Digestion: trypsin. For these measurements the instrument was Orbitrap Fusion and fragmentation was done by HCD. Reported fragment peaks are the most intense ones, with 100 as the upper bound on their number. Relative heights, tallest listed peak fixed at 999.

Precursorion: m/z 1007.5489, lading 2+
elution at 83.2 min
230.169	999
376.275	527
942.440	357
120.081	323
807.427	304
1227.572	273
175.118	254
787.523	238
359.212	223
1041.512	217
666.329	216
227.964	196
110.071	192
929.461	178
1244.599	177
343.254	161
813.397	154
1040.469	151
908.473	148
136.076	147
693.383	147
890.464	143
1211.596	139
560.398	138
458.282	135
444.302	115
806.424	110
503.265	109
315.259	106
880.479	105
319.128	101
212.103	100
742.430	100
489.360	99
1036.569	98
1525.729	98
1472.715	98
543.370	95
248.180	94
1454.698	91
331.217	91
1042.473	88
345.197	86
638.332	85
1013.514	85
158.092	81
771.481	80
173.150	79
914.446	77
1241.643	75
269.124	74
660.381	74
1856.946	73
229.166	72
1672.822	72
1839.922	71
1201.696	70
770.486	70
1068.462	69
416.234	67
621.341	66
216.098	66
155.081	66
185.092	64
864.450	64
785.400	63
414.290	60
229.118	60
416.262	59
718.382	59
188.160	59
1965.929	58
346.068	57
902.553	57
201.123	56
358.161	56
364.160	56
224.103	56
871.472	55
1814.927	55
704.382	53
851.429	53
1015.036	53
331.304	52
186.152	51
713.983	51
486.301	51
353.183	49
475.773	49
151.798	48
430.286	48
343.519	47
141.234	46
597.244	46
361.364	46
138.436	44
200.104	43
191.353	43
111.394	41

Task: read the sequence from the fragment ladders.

Precursor at m/z 1007.5489 and 2+, hence neutral mass 2013.083 Da.

y series, read from the C-terminus, beginning at water plus a proton (19.018):
y1 376.275: +357.257 = K(+229.16)
y2 489.360: +113.085 = L/I
y3 560.398: +71.038 = A
y5 787.523: +227.125 = a gap that could be A + R, or L/I + N, or Q + V
y6 902.553: +115.030 = D
y? 1201.696: +299.143 = residues left unassigned
Remainder from the last y ion to MH+: 812.39 = residues left unassigned

Reading from the N-terminal end, the b series starts at a proton (1.007):
b1 359.212: +358.205 = E with the terminal +229.16
b2 416.234: +57.022 = G
b3 503.265: +87.031 = S
b4 666.329: +163.064 = Y
b5 813.397: +147.068 = F
b6 942.440: +129.043 = E
b7 1041.512: +99.072 = V
b? 1227.572: +186.060 = a gap that could be W, or A + D, or E + G
b? 1454.698: +227.126 = a gap that could be A + R, or L/I + N, or Q + V
b? 1525.729: +71.031 = A
End of the b ladder to MH+ - H2O: 470.35 = a gap that could be K(+229.16) + L/I

Joining the ladders at b 1041.512 and y 902.553: 71.03 = A

From these steps alone: (tmt)-EGSYFEVAD<gap 227.126>ALK(tmt). L is written for L/I.

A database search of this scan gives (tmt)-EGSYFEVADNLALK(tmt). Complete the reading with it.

NL accounts for the 227.126 gap (calc. 227.127).
Total: 2013.082 Da calculated, 2013.083 Da from the precursor.

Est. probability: 99%
Identified fragments:
120.081 → imm. F
136.076 → imm. Y
230.169 → whole tag
331.217 → a1
359.212 → b1
376.275 → y1
416.234 → b2
489.360 → y2
503.265 → b3
543.370 → y3-NH3
560.398 → y3
638.332 → a4
666.329 → b4
785.400 → a5
787.523 → y5
813.397 → b5
902.553 → y6
914.446 → a6
942.440 → b6
1013.514 → a7
1041.512 → b7
1201.696 → y9
1227.572 → b9
1454.698 → b11
1525.729 → b12